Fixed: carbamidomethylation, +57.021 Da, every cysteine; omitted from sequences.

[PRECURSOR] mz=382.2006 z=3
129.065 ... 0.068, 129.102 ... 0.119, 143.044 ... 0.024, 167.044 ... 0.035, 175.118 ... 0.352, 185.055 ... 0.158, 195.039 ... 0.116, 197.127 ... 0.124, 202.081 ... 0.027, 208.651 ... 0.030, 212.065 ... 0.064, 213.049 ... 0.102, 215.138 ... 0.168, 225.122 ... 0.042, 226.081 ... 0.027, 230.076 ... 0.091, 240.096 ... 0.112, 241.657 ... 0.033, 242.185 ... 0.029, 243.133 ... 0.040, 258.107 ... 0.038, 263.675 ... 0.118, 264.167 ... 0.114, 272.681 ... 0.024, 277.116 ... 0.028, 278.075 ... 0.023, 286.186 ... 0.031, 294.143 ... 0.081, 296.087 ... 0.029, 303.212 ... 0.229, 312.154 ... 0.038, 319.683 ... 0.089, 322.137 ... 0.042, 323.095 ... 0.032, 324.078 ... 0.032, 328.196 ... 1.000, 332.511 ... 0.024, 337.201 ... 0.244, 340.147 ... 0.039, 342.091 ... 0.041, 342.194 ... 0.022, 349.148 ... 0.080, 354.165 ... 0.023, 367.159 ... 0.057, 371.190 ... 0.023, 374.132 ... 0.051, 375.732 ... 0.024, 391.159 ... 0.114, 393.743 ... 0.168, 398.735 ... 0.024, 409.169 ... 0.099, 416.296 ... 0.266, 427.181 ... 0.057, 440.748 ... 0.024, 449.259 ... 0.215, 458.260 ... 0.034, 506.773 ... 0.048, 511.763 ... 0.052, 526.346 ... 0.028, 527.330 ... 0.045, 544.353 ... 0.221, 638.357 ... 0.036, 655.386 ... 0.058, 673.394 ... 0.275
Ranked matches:
1. DNEIEQLKR (very high)
Mods: none; Elemental formula: C47H81N15O18; Precursor error: -7.4 ppm; Explained intensity: 68%; Bond coverage: 7 of 8
Assigned peaks:
* 175.118 = y1
* 202.081 = a2
* 208.651 = y3²⁺
* 212.065 = b2-H2O
* 213.049 = b2-NH3
* 215.138 = int(EI-CO)
* 225.122 = int(EI-H2O)
* 230.076 = b2
* 240.096 = int(EQ-H2O)
* 242.185 = int(LK)
* 243.133 = int(EI)
* 258.107 = int(EQ)
* 264.167 = y4-NH3²⁺
* 272.681 = y4²⁺
* 286.186 = y2-NH3
* 303.212 = y2
* 328.196 = y5-H2O²⁺
* 337.201 = y5²⁺
* 342.091 = b3-NH3
* 371.190 = int(IEQ)
* 393.743 = y6²⁺
* 416.296 = y3
* 449.259 = y7-H2O²⁺
* 458.260 = y7²⁺
* 506.773 = y8-NH3²⁺
* 526.346 = y4-H2O
* 527.330 = y4-NH3
* 544.353 = y4
* 655.386 = y5-H2O
* 673.394 = y5

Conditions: The sample under study is from Homo sapiens. Enzyme: trypsin. Peptide fragmentation: HCD.